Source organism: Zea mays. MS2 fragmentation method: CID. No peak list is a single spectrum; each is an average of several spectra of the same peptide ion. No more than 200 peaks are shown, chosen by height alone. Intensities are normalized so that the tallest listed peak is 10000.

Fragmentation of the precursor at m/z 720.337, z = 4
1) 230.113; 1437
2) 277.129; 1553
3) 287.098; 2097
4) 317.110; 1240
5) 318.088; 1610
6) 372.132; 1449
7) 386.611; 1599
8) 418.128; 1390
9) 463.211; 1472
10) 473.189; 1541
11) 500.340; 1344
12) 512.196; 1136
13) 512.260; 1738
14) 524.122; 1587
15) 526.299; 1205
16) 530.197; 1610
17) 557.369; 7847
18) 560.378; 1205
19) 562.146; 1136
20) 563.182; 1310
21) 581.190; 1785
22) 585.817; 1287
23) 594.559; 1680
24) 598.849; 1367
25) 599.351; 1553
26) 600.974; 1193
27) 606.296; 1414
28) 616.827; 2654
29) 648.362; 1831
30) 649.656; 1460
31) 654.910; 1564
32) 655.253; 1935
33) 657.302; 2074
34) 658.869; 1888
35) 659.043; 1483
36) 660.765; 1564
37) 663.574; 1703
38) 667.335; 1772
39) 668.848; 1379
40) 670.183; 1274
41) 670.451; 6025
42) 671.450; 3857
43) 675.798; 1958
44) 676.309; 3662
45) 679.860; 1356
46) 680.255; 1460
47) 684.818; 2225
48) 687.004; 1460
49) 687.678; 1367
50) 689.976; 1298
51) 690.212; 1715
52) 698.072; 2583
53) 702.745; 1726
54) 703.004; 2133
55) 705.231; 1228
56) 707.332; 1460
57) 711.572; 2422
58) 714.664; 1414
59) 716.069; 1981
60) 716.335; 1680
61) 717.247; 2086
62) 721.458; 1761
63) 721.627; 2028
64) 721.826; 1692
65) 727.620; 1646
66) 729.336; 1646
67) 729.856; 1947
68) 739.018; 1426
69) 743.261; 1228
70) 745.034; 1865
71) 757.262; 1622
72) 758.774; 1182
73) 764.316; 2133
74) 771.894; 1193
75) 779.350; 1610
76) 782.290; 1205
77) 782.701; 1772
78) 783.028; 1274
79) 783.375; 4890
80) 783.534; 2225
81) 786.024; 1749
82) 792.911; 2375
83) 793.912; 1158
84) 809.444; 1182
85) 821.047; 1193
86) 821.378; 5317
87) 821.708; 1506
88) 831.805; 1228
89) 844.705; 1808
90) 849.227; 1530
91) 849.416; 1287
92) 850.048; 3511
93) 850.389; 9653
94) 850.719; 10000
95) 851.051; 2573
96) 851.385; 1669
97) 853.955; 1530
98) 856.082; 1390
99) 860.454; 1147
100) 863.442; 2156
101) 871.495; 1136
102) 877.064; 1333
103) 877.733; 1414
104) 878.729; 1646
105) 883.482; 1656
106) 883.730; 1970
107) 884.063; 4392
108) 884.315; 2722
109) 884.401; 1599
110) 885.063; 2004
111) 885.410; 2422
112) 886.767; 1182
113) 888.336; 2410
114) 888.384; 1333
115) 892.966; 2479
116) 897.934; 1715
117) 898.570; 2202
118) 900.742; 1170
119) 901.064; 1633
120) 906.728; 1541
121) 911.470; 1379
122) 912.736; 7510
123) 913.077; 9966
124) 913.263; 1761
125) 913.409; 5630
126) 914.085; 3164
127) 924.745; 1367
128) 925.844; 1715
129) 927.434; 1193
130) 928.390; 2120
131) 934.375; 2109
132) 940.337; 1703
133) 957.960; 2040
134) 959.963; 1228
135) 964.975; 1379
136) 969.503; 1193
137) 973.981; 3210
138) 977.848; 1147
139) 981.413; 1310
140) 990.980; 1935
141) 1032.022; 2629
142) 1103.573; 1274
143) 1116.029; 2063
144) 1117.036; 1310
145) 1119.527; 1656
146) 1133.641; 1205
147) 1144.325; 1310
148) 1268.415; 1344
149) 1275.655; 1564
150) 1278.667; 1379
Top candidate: AASTSDDGDNC[+57.0215]SLHDHPAEDLLGVLLR - 99%
Modified residues: carbamidomethylation on C11 | Calculated monoisotopic mass: 2877.3199 Da | Bonds covered: 14 of 26
Ion assignments:
y23³⁺ 13C2 850.719
y25³⁺ 13C 913.077
y23³⁺ 13C 850.389
y5 557.369
y25³⁺ 912.736
y6 670.451
y25³⁺ 13C2 913.409
y24³⁺ 13C 884.063
y6 13C 671.450
y23³⁺ 850.048
y23³⁺ 13C3 851.051
y16²⁺ 892.966
y14²⁺ 792.911
y7 783.534
y8 898.570
internal GDN 287.098
y20²⁺ 1116.029
parent-NH3⁴⁺ 716.069
y24³⁺ 883.730
y21³⁺ 782.701
internal SDD 318.088
y24³⁺ 13C2 884.401
y18³⁺ 687.004
b3 230.113
y4 500.340
y21³⁺ 13C 783.028
y22³⁺ 821.047